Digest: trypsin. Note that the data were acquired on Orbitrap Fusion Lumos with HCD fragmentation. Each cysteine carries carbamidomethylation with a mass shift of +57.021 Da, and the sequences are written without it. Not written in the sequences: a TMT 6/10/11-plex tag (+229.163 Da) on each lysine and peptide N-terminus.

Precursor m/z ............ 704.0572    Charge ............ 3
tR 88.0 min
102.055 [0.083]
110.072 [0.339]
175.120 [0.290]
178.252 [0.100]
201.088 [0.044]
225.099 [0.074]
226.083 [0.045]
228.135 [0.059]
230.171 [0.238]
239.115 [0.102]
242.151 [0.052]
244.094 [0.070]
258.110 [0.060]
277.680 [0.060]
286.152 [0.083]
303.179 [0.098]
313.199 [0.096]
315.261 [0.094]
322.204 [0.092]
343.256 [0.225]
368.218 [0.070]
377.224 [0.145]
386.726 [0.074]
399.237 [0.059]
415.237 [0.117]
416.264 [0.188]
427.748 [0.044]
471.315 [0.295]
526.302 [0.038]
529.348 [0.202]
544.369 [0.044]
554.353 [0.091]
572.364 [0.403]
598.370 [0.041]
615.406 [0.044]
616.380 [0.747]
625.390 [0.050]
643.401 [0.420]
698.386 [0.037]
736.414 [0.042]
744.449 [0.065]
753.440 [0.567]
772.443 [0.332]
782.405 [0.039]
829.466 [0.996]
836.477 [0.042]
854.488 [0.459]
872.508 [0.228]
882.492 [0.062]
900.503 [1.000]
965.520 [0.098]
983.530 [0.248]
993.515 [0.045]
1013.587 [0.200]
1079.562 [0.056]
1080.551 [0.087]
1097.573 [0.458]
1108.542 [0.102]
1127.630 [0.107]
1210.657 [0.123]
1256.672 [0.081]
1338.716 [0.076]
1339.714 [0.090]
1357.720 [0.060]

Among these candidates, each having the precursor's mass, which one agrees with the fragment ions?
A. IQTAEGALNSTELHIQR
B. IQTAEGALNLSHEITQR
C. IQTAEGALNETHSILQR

C; IQTAEGALNETHSILQR. Matched b and y fragment ions: 16 for A, 15 for B and 24 for C.

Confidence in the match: 0.99
Assignments: b7 = 900.503; b6 = 829.466; y5 = 616.380; y6 = 753.440; y7 = 854.488; y9 = 1097.573; b4 = 643.401; b3 = 572.364; imm. H = 110.072; b5 = 772.443; b2 = 471.315; y1 = 175.120; y8 = 983.530; whole tag = 230.171; a7 = 872.508; b1 = 343.256; y4 = 529.348; b8 = 1013.587; y3 = 416.264; y6^2 = 377.224; y10 = 1210.657; b9 = 1127.630; int(TH) = 239.115; y8-H2O = 965.520; y2 = 303.179; a1 = 315.261; b3-H2O = 554.353; b11-H2O = 1339.714; y9-NH3 = 1080.551; imm. E = 102.055; y2-NH3 = 286.152; b10 = 1256.672; y12 = 1338.716; int(HS) = 225.099; int(NE) = 244.094; y6-H2O^2 = 368.218; a5 = 744.449; b7-H2O = 882.492; b11 = 1357.720; int(AEG) = 258.110; int(LN) = 228.135; y3-NH3 = 399.237; y9-H2O = 1079.562; int(LQ) = 242.151; b4-H2O = 625.390; int(NE-H2O) = 226.083; a4 = 615.406; a3 = 544.369; y7^2 = 427.748; int(AE) = 201.088; y7-H2O = 836.477; y6-NH3 = 736.414; y5-H2O = 598.370; b13-H2O^2 = 782.405; prec-NH3^3 = 698.386